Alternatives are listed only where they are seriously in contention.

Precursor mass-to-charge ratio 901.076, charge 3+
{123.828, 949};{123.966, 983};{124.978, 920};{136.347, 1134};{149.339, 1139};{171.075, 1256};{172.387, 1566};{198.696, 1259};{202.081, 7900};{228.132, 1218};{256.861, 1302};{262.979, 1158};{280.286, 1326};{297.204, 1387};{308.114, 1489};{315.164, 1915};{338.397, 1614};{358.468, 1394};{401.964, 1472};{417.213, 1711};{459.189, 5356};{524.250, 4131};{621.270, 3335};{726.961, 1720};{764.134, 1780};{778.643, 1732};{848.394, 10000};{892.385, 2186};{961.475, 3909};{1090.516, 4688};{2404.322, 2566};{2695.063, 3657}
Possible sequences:
1) SNIFSNSNVTMADETEINLSEEEK (high, 90%)
Modified residues: none
Calculated monoisotopic mass: 2700.2072 Da
Bond coverage: 6 of 23
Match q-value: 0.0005
Stretches of unproven order: S1-N2, F4-T15, N18-L19, S20-K24
What each peak is:
mz,ion
202.081,b2
228.132,int. NI
315.164,b3
621.270,y5
848.394,y7
961.475,y8
1090.516,y9

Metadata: The origin of the sample is Arabidopsis thaliana. Conditions of this sample: strain: Col-0; extract: anti-YFP co-immunoprecipitate. Proteins were cut into peptides with trypsin. Instrument: Q Exactive. Fragment peaks have been charge-reduced to 1+ wherever their charge could be determined.